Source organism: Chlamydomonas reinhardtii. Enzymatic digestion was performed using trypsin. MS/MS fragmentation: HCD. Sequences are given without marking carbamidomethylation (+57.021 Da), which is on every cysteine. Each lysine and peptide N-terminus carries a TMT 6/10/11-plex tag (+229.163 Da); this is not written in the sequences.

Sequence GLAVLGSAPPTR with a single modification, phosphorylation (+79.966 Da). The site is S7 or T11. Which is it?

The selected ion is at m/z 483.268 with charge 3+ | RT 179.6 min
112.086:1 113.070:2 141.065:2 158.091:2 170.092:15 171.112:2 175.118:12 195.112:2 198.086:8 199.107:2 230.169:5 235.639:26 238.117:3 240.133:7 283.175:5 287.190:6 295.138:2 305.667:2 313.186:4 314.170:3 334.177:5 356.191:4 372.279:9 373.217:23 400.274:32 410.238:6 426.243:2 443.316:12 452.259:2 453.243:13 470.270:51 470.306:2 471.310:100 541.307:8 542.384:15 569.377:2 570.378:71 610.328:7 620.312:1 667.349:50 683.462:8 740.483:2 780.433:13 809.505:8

The ions y4^2+ at 235.639, y3 at 373.217 and y4 at 470.270 fit S7 and not T11. The position is S7, as in GLAVLGS[+79.9663]APPTR.

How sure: confident
Peak labels: imm(R-17) = 112.086; y1-17 = 158.091; int(AV) = 171.112; y1 = 175.118; int(PP) = 195.112; int(PT) = 199.107; cleaved tag = 230.169; y4^2+ = 235.639; b1 = 287.190; y6-98^2+ = 305.667; y7-98^2+ = 334.177; y3-17 = 356.191; a2 = 372.279; y3 = 373.217; b2 = 400.274; a3 = 443.316; y4-18 = 452.259; y4-17 = 453.243; y4 = 470.270; b3 = 471.310; y5 = 541.307; a4 = 542.384; b4 = 570.378; y6-98 = 610.328; y7-98 = 667.349; b5 = 683.462; b6 = 740.483; y8-98 = 780.433; b7-98 = 809.505